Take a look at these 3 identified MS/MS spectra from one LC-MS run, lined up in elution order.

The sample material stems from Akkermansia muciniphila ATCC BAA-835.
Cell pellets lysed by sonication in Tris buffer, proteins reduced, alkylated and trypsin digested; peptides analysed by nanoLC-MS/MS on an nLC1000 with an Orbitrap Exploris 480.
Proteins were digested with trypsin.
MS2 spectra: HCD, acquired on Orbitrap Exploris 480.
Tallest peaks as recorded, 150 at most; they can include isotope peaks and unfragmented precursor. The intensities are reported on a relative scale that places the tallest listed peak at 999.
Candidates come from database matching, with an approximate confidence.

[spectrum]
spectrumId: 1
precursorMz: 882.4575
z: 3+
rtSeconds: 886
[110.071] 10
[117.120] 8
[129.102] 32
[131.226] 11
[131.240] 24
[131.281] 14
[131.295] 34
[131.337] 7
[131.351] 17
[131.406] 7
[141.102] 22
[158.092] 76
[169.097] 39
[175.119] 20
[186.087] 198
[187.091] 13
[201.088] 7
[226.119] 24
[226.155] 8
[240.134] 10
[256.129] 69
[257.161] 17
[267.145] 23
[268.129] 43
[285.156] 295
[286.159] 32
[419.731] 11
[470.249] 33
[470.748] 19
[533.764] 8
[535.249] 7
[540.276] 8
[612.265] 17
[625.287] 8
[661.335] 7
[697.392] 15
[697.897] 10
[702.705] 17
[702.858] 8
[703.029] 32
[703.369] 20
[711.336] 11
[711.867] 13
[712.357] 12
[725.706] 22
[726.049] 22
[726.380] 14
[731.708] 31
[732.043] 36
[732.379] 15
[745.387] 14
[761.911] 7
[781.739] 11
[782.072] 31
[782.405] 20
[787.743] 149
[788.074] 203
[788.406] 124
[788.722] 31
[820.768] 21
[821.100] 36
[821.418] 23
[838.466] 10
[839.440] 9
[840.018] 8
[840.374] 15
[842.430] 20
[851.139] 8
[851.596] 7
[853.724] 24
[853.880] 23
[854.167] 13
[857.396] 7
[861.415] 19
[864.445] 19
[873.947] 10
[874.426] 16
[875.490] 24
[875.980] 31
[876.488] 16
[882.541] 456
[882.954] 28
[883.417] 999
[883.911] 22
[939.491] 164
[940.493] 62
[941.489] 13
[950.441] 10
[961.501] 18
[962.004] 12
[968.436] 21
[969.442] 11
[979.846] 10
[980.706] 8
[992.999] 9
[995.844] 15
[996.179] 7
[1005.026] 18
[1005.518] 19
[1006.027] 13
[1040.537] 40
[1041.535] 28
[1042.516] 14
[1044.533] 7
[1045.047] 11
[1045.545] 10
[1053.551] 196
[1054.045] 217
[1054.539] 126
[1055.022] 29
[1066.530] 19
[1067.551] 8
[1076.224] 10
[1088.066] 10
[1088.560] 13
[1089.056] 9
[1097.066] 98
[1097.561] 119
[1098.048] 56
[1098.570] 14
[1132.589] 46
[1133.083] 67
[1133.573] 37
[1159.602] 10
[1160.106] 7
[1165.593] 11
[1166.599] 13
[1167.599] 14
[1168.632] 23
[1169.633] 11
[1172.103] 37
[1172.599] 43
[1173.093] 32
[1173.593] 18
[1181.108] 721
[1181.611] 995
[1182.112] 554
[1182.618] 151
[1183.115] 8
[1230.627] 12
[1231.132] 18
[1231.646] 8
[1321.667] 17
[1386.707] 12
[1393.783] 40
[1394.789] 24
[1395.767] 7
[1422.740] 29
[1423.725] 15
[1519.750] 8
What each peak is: 141.102 is internal PA-CO; 158.092 is a(2); 169.097 is internal PA; 175.119 is y(1); 186.087 is b(2); 187.091 is b(2) iso1; 226.119 is internal QP; 226.155 is internal PK; 256.129 is internal PAS; 257.161 is a(3); 267.145 is b(3)-H2O; 268.129 is y(5)^2; 285.156 is b(3); 286.159 is b(3) iso1; 470.249 is y(9)^2; 470.748 is y(9)^2 iso1; 535.249 is y(5); 540.276 is b(6); 697.392 is y(13)^2; 697.897 is y(13)^2 iso1; 745.387 is y(7); 787.743 is y(23)^3; 788.074 is y(23)^3 iso1; 788.406 is y(23)^3 iso2; 820.768 is y(24)^3; 821.100 is y(24)^3 iso1; 842.430 is y(8); 875.490 is y(16)^2; 939.491 is y(9); 940.493 is y(9) iso1; 941.489 is y(9) iso2; 961.501 is y(18)^2; 962.004 is y(18)^2 iso1; 1005.026 is y(19)^2; 1040.537 is y(10); 1041.535 is y(10) iso1; 1044.533 is y(20)-H2O^2; 1045.047 is y(20)-NH3^2; 1045.545 is y(20)-NH3^2 iso1; 1053.551 is y(20)^2; 1054.045 is y(20)^2 iso1; 1054.539 is y(20)^2 iso2; 1088.066 is y(21)-H2O^2; 1088.560 is y(21)-H2O^2 iso1; 1089.056 is y(21)-H2O^2 iso2; 1097.066 is y(21)^2; 1097.561 is y(21)^2 iso1; 1132.589 is y(22)^2; 1133.083 is y(22)^2 iso1; 1168.632 is y(11); 1169.633 is y(11) iso1; 1172.103 is y(23)-H2O^2; 1172.599 is y(23)-H2O^2 iso1; 1173.093 is y(23)-H2O^2 iso2; 1173.593 is y(23)-H2O^2 iso3; 1181.108 is y(23)^2; 1181.611 is y(23)^2 iso1; 1182.112 is y(23)^2 iso2; 1182.618 is y(23)^2 iso3; 1230.627 is y(24)^2; 1231.132 is y(24)^2 iso1; 1393.783 is y(13); 1394.789 is y(13) iso1
Sequence: NAVPASPSGDVEQPKKTPPPISSGER
Conf.: 99%
Mods: none; Formula: C113H185N33O40; Calculated monoisotopic mass: 2644.3457 Da; Matched intensity: 66%; Protein's organism: Akkermansia muciniphila

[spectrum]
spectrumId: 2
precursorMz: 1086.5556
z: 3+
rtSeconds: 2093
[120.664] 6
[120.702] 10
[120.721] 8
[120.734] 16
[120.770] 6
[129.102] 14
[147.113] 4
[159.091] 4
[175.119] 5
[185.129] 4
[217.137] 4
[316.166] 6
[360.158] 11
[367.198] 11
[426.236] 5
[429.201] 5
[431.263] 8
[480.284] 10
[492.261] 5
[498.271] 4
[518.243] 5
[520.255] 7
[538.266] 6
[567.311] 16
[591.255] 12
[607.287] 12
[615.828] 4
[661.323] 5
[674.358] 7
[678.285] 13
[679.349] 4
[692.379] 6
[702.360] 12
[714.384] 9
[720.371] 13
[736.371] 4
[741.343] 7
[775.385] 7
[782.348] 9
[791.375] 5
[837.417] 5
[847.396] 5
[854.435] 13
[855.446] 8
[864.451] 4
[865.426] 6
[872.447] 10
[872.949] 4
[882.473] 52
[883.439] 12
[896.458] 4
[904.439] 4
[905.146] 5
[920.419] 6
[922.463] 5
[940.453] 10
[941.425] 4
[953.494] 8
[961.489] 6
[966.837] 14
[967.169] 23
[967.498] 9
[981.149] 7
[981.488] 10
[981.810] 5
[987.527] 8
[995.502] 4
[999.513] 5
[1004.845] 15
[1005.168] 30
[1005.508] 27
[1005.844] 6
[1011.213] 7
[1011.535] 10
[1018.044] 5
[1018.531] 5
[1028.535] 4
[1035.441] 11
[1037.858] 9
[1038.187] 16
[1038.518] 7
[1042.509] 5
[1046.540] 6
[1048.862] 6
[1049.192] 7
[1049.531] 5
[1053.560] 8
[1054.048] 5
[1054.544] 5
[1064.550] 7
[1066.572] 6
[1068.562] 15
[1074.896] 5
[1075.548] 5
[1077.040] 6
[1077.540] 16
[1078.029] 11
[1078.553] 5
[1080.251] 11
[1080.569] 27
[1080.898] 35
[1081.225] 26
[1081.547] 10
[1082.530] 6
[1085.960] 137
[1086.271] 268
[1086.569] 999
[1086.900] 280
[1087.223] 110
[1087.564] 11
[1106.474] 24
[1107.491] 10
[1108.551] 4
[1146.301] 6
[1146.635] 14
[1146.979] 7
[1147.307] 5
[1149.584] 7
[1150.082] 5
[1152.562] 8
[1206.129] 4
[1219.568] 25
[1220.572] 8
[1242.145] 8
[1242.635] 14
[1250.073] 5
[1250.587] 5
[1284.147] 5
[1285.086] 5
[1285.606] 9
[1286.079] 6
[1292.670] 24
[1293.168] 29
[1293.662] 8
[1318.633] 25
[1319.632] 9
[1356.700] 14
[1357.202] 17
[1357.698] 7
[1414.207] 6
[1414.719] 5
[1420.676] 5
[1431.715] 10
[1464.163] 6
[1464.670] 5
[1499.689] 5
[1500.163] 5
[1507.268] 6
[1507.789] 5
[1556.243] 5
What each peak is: 129.102 is y(1)-H2O; 147.113 is y(1); 159.091 is imm W; 217.137 is a(2); 360.158 is b(3); 431.263 is y(4); 661.323 is y(6); 775.385 is b(6); 847.396 is y(7); 896.458 is y(16)^2; 966.837 is y(25)^3; 967.169 is y(25)^3 iso1; 967.498 is y(25)^3 iso2; 1018.044 is b(17)^2; 1042.509 is y(18)^2; 1048.862 is y(27)^3; 1049.192 is y(27)^3 iso1; 1049.531 is y(27)^3 iso2; 1053.560 is b(18)^2; 1149.584 is y(20)^2; 1150.082 is y(20)^2 iso1; 1152.562 is y(10); 1206.129 is b(21)^2; 1242.145 is y(22)^2; 1284.147 is y(23)-NH3^2; 1292.670 is y(23)^2; 1293.168 is y(23)^2 iso1; 1293.662 is y(23)^2 iso2; 1356.700 is b(23)^2; 1357.202 is b(23)^2 iso1; 1357.698 is b(23)^2 iso2; 1414.207 is b(24)^2; 1414.719 is b(24)^2 iso1; 1507.268 is y(26)^2
Sequence: IMDWKTGKTIYERLGLEAPAHWDDNAVK
Conf.: 90%
Mods: none; Formula: C147H225N39O43S; Calculated monoisotopic mass: 3256.6339 Da; Matched intensity: 10%; Protein's organism: Akkermansia muciniphila
Apparently also in the isolation window: LAEDPSQIVLADEISPDTCR, charge 2, m/z 1086.53; its peaks: 175.119 is y(1); 185.129 is b(2); 429.201 is b(4); 591.255 is y(5); 741.343 is b(7); 791.375 is y(7); 854.435 is b(8); 920.419 is y(8); 953.494 is b(9); 1035.441 is y(9); 1219.568 is y(11); 1318.633 is y(12); 1431.715 is y(13)

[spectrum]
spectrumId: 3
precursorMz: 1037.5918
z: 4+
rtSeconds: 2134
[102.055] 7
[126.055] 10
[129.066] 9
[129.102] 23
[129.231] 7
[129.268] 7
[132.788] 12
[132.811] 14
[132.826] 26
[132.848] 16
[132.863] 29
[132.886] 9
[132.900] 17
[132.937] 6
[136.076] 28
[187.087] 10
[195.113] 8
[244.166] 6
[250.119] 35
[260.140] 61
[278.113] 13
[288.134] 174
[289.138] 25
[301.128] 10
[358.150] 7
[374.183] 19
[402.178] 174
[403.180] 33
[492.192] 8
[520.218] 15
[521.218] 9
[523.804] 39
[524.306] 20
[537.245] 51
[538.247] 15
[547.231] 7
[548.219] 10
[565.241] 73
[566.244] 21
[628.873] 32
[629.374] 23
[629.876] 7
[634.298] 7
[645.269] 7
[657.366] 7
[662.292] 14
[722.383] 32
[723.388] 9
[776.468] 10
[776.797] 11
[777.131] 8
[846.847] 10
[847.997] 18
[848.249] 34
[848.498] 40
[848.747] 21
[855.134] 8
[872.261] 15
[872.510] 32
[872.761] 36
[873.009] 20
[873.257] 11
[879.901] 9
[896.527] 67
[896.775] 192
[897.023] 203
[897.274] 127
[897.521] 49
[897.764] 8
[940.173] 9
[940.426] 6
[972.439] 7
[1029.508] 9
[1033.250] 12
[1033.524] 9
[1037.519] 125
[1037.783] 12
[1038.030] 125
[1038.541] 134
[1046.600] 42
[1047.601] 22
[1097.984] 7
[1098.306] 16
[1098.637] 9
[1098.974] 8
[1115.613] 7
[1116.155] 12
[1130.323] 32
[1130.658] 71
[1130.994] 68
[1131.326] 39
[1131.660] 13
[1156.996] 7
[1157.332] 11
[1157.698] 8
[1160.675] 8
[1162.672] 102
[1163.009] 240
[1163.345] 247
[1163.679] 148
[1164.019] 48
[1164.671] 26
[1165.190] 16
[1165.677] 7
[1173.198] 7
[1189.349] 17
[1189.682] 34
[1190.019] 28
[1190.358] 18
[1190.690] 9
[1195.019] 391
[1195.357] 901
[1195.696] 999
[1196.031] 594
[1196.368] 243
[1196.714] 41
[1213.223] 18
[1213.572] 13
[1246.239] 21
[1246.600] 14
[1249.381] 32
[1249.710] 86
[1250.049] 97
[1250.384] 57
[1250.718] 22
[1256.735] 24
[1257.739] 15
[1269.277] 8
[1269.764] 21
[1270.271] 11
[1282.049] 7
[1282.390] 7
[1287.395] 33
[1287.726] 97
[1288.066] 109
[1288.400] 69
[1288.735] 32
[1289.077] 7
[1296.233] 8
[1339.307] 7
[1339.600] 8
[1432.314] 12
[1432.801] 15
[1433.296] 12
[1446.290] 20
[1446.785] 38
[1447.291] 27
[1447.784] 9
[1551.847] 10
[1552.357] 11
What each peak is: 136.076 is imm Y; 195.113 is internal PP; 250.119 is internal NY-CO; 260.140 is a(2); 278.113 is internal NY; 288.134 is b(2); 289.138 is b(2) iso1; 301.128 is internal WN; 374.183 is a(3); 402.178 is b(3); 403.180 is b(3) iso1; 523.804 is y(9)^2; 524.306 is y(9)^2 iso1; 537.245 is a(4); 538.247 is a(4) iso1; 547.231 is b(4)-H2O; 548.219 is b(4)-NH3; 565.241 is b(4); 566.244 is b(4) iso1; 628.873 is y(11)^2; 629.374 is y(11)^2 iso1; 629.876 is y(11)^2 iso2; 634.298 is a(5); 645.269 is b(5)-NH3; 662.292 is b(5); 722.383 is y(6); 723.388 is y(6) iso1; 1046.600 is y(9); 1047.601 is y(9) iso1; 1097.984 is y(30)^3; 1130.323 is y(31)^3; 1130.658 is y(31)^3 iso1; 1130.994 is y(31)^3 iso2; 1131.326 is y(31)^3 iso3; 1162.672 is y(32)^3; 1163.009 is y(32)^3 iso1; 1163.345 is y(32)^3 iso2; 1163.679 is y(32)^3 iso3; 1195.019 is y(33)^3; 1195.357 is y(33)^3 iso1; 1195.696 is y(33)^3 iso2; 1196.031 is y(33)^3 iso3; 1249.381 is y(34)^3; 1249.710 is y(34)^3 iso1; 1250.049 is y(34)^3 iso2; 1250.384 is y(34)^3 iso3; 1256.735 is y(11); 1257.739 is y(11) iso1; 1287.395 is y(35)^3; 1287.726 is y(35)^3 iso1; 1288.066 is y(35)^3 iso2; 1288.400 is y(35)^3 iso3; 1446.290 is b(26)^2; 1446.785 is b(26)^2 iso1; 1447.291 is b(26)^2 iso2; 1447.784 is b(26)^2 iso3
Sequence: TWNYPPPPVIIRPQPPPPRPVPPSPIPLPVKPSLYRS
Conf.: 90%
Mods: none; Formula: C200H308N50O46; Calculated monoisotopic mass: 4146.3299 Da; Matched intensity: 69%; Protein's organism: Akkermansia muciniphila